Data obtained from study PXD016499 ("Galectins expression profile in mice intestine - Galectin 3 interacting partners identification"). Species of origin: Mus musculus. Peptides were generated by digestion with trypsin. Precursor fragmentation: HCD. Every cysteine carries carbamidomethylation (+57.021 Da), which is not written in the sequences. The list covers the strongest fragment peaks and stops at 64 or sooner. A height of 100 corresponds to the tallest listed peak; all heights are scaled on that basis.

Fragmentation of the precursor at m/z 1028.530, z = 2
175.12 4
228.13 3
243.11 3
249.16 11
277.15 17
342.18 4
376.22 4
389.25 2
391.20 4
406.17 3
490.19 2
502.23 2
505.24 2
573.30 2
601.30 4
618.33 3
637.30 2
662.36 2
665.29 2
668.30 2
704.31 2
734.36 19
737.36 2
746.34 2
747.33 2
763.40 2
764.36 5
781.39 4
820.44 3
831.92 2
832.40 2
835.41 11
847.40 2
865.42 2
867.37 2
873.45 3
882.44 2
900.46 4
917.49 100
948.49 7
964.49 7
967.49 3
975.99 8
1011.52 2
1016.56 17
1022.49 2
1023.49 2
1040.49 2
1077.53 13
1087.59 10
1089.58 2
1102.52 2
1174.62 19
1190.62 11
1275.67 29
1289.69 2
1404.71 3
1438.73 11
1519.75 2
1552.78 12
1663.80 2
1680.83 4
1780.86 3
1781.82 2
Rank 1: LYVQNYTSAVPGTCLTIR
Estimated probability: 0.99
Modifications: only the fixed ones | Share of listed intensity explained: 69% | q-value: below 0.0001 | Protein match: Sorting nexin-27 (Snx27, Q3UHD6) | Organism: Mus musculus
Assigned peaks:
  175.12 y1+
  389.25 y3+
  662.36 y5+
  820.44 y7+
  917.49 y8+
  1016.56 y9+
  1087.59 y10+
  1174.62 y11+
  1275.67 y12+
  1438.73 y13+
  1552.78 y14+
  1680.83 y15+
  277.15 b2+
  376.22 b3+
  618.33 b5+
  781.39 b6+
  882.44 b7+
  900.46 y8-NH3+
  1663.80 y15-NH3+
  831.92 y15-H2O++
  832.40 y15-NH3++
  601.30 b5-NH3+
  764.36 b6-NH3+
  1022.49 b9-H2O+
  1023.49 b9-NH3+
  249.16 a2+
  228.13 int(VQ)
  243.11 int(QN)
  342.18 int(VQN)
  391.20 int(YVQ)
  406.17 int(QNY)